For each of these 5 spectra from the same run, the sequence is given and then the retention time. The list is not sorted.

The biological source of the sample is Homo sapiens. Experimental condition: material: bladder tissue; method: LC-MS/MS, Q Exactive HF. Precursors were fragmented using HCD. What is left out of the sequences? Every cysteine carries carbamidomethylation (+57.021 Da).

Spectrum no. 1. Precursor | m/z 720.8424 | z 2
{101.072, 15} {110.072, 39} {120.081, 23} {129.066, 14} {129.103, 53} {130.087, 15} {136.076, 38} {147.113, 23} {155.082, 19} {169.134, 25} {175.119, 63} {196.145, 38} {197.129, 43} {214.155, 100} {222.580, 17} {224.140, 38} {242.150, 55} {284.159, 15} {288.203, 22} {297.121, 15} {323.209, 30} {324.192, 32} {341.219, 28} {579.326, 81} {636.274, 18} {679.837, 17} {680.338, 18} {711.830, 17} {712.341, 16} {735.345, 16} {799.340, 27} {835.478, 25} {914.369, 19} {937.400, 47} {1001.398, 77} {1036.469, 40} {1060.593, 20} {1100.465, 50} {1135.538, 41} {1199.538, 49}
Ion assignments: 175.119 is y(1) +R; 636.274 is y(5); 799.340 is y(6) +Y; 914.369 is y(7) +D; 1001.398 is y(8) +S; 1100.465 is y(9) +V; 1199.538 is y(10) +V; 242.150 is b(2) +QI; 341.219 is b(3) +V; 735.345 is y(6)-CH4SO; 937.400 is y(8)-CH4SO; 1036.469 is y(9)-CH4SO; 1135.538 is y(10)-CH4SO; 224.140 is b(2)-H2O; 323.209 is b(3)-H2O; 324.192 is b(3)-NH3; 101.072 is a(1); 214.155 is a(2); 136.076 is immonium Y
Peptide candidates: {"QIVVSDYAQM[+15.9949]DR": "99%"}
Eluted at 42.4 min

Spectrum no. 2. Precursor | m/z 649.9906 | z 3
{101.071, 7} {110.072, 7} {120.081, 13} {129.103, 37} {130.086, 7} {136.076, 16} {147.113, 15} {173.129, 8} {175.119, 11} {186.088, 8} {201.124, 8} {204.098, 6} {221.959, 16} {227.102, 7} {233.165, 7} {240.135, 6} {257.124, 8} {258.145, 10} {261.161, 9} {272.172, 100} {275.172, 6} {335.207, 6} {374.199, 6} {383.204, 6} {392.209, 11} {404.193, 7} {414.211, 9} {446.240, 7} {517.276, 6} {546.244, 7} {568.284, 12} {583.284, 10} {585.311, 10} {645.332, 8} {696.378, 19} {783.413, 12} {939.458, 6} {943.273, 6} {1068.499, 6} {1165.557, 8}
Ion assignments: 147.113 is y(1) +K; 275.172 is y(2) +Q; 939.458 is y(7); 1068.499 is y(8) +E; 1165.557 is y(9) +P; 583.284 is y(9)(2+); 414.211 is b(4); 568.284 is b(6) +PG; 696.378 is b(7) +K; 783.413 is b(8) +S; 392.209 is b(8)(2+); 129.103 is y(1)-H2O; 130.086 is y(1)-NH3; 258.145 is y(2)-NH3; 383.204 is b(8)-H2O(2+); 101.071 is immonium Q; 136.076 is immonium Y
Peptide candidates: {"REGAPGKSPEEMYIQQK": "99%"}
Eluted at 36.3 min

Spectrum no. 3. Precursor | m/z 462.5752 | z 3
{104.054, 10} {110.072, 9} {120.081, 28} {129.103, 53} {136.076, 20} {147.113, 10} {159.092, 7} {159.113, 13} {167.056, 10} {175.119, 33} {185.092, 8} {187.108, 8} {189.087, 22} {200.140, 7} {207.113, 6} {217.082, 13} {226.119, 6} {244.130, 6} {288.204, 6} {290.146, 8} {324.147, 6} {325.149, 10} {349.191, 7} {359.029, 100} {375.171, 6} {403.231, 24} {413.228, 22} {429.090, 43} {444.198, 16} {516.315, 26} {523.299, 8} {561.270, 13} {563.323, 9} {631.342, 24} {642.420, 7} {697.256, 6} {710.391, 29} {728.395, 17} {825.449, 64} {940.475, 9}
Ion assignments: 175.119 is y(1) +R; 290.146 is y(2) +D; 403.231 is y(3) +L; 516.315 is y(4) +L; 631.342 is y(5) +D; 728.395 is y(6) +P; 825.449 is y(7) +P; 413.228 is y(7)(2+); 940.475 is y(8) +D; 187.108 is b(2) +VS; 561.270 is b(5) +MKD; 710.391 is y(6)-H2O; 159.113 is a(2); 244.130 is internal KD; 375.171 is internal MKD; 104.054 is immonium M
Peptide candidates: {"VSMKDPPDLLDR": "99%"}
Eluted at 50.9 min

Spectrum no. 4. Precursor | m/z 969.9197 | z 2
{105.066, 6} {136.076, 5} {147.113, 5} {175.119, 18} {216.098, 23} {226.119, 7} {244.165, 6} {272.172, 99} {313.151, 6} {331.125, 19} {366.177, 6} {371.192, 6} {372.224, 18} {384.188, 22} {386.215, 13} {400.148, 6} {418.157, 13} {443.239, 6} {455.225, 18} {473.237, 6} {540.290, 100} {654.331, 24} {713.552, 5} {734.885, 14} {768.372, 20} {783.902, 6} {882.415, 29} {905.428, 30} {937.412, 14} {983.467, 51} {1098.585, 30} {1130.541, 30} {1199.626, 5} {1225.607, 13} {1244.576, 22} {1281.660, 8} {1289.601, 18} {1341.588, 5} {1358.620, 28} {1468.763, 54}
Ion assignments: 175.119 is y(1) +R; 272.172 is y(2) +P; 386.215 is y(3) +N; 443.239 is y(4) +G; 540.290 is y(5) +P; 654.331 is y(6) +N; 768.372 is y(7) +N; 882.415 is y(8) +N; 983.467 is y(9) +T; 1130.541 is y(10) +F; 1244.576 is y(11) +N; 1358.620 is y(12) +N; 216.098 is b(2) +SQ; 331.125 is b(3) +D; 418.157 is b(4) +S; 1341.588 is y(12)-NH3; 400.148 is b(4)-H2O; 366.177 is internal PGNP; 136.076 is immonium Y
Peptide candidates: {"SQDSYNNFTNNNPGNPR": "99%"}
Eluted at 36.9 min

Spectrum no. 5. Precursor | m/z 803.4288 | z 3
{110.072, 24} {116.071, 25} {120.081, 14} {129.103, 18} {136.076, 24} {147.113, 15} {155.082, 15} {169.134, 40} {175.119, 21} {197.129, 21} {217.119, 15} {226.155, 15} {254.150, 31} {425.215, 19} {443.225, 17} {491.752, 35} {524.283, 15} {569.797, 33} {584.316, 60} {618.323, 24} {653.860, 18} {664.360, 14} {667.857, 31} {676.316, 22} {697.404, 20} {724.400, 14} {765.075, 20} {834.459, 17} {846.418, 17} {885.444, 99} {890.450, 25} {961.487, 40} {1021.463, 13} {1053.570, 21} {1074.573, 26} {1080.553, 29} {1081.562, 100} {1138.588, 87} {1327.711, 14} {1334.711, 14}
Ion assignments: 116.071 is y(1) +P; 217.119 is y(2) +T; 676.316 is y(6); 890.450 is y(8) +TL; 961.487 is y(9) +A; 1074.573 is y(10) +L; 1327.711 is y(13) +GPV; 664.360 is y(13)(2+); 885.444 is b(8); 443.225 is b(8)(2+); 491.752 is b(9)(2+) +P; 1081.562 is b(10) +V; 1138.588 is b(11) +G; 569.797 is b(11)(2+); 618.323 is b(12)(2+) +P; 1334.711 is b(13) +V; 667.857 is b(13)(2+); 724.400 is b(14)(2+) +L; 1053.570 is a(10); 155.082 is internal GP; 169.134 is internal PV-CO; 197.129 is internal PV; 254.150 is internal PVG; 110.072 is immonium H
Peptide candidates: {"SEQRPSSLPVGPVLATLGHHQTP": "99%"}
Eluted at 71.7 min